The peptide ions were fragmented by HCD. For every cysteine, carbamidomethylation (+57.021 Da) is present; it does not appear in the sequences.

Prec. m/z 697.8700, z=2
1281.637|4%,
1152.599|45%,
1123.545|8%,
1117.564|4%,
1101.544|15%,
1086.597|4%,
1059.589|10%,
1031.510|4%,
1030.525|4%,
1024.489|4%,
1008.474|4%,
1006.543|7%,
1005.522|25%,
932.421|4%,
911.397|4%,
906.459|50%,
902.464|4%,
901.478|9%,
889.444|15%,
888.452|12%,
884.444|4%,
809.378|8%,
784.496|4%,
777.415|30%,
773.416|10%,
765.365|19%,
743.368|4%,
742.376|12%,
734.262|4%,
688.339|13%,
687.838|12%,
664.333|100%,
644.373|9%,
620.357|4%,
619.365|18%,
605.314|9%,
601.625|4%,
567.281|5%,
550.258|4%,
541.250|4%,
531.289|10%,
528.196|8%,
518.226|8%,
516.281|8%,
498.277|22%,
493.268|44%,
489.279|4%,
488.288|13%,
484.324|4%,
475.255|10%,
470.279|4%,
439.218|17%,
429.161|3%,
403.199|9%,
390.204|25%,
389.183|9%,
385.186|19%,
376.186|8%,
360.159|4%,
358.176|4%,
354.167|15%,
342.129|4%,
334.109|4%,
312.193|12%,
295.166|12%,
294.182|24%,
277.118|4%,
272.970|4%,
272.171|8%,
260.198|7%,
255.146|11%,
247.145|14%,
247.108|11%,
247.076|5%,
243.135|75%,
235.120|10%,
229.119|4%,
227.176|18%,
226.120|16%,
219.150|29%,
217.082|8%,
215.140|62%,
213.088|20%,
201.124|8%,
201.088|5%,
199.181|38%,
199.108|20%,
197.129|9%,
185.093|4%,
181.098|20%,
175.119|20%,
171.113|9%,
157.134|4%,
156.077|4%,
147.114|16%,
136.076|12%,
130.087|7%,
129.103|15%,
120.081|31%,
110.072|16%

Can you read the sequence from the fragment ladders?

For precursor m/z 697.8700 and charge 2+: neutral mass 1393.725 Da.

With water plus a proton (19.018) as the starting point, the y ladder from the C-terminus reads:
y1 147.114: +128.096 = K
y3 439.218: +292.104 = tentatively E + Y, order unknown
y4 567.281: +128.063 = Q
y5 664.333: +97.052 = P
y6 777.415: +113.082 = L/I
y7 906.459: +129.044 = E
y8 1005.522: +99.063 = V
y9 1152.599: +147.077 = F
y10 1281.637: +129.038 = E
From: last y ion; to: whole peptide (MH+); difference: 113.10 = L/I

Reading the b ions from the N-terminus, with a proton (1.007) as the start:
b2 243.135: +242.128 = tentatively E + L/I, or K + N, order unknown
b3 390.204: +147.069 = F
b4 489.279: +99.075 = V

Result: LEFVELPQ{292.104}K, incomplete where a mass is shown. Any L could be I.

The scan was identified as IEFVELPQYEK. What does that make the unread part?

Gap 292.104 -> YE (292.106)
Peptide mass: 1393.713 Da (calculated).

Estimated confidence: 99%
Fragment annotation:
imm. F 120.081
y_1-H2O 129.103
y_1-NH3 130.087
imm. Y 136.076
y_1 147.114
internal VE-CO 201.124
a_2 215.140
internal FV-CO 219.150
internal PQ 226.120
internal VE 229.119
b_2 243.135
internal FV 247.145
internal EF 277.118
internal EFV-H2O 358.176
internal EFV 376.186
internal PQY 389.183
b_3 390.204
y_3 439.218
b_4 489.279
internal PQYE 518.226
y_4-NH3 550.258
y_4 567.281
y_5 664.333
y_6 777.415
y_7-H2O 888.452
y_7-NH3 889.444
y_7 906.459
y_8 1005.522
y_9 1152.599
y_10 1281.637